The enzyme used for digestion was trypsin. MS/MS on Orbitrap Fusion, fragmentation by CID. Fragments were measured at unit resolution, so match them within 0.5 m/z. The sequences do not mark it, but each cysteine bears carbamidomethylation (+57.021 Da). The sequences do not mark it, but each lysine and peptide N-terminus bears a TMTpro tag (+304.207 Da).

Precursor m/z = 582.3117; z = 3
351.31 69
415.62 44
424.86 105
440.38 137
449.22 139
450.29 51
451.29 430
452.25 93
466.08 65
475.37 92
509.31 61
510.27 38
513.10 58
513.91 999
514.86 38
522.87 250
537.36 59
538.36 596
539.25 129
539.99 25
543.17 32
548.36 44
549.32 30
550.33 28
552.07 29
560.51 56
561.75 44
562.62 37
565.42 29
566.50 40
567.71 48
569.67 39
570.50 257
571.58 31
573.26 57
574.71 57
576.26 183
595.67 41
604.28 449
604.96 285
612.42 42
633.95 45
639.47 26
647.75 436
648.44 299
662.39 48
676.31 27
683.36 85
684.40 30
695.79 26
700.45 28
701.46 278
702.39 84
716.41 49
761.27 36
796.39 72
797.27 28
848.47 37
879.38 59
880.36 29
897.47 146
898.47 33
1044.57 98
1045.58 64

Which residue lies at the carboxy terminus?
Lysine (K)

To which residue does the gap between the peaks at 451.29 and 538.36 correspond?
Delta = 87.07; match: serine (S) (residue mass 87.03).

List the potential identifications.
MCSLTFYSK 99%

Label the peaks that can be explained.
y1: 451.29
y2: 538.36
y3: 701.46
y4: 848.47
y4++: 424.86
y5++: 475.37
b3: 683.36
b4: 796.39
b5: 897.47
b5++: 449.22
b6: 1044.57
b7++: 604.28
b8++: 647.75
b5-H2O++: 440.38
b6-H2O++: 513.91
b6++ or y6-H2O++: 522.87
precursor-H2O+++: 576.26
y1 isotope: 452.25
y2 isotope: 539.25
y3 isotope: 702.39
b4 isotope: 797.27
b5 isotope: 898.47

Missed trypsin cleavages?
None present.